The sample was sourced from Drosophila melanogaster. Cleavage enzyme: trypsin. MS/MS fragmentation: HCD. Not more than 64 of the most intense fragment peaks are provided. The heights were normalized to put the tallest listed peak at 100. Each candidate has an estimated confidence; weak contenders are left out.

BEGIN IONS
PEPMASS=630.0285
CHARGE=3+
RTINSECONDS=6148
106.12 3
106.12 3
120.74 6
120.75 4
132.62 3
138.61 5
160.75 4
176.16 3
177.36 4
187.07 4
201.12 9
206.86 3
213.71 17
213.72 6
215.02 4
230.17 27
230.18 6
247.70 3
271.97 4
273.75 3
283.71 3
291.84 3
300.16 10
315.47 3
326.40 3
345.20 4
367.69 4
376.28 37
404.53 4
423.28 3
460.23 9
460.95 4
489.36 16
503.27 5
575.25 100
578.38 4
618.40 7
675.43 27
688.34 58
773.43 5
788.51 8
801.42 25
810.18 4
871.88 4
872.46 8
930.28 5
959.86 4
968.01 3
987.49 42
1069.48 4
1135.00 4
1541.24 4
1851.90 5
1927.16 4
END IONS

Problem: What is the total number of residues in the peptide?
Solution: Residues: 13.

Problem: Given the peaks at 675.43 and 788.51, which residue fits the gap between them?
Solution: The difference is 113.08, which corresponds to leucine or isoleucine (L/I), residue mass 113.08.

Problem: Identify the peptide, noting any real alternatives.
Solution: (tmt)-DDDILADILGEIK(tmt) 99%

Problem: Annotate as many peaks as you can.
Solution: 187.07 is internal-AD, 230.17 is whole tag, 300.16 is internal-LAD, 345.20 is b1, 376.28 is y1, 460.23 is b2, 489.36 is y2, 575.25 is b3, 618.40 is y3, 675.43 is y4, 688.34 is b4, 773.43 is a5, 788.51 is y5, 801.42 is b5, 872.46 is b6, 987.49 is b7

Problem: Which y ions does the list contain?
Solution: y1, y2, y3, y4 and y5.

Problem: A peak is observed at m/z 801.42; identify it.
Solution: The peak at m/z 801.42 belongs to b5, i.e. the first 5 residues (DDDIL), charge 1+.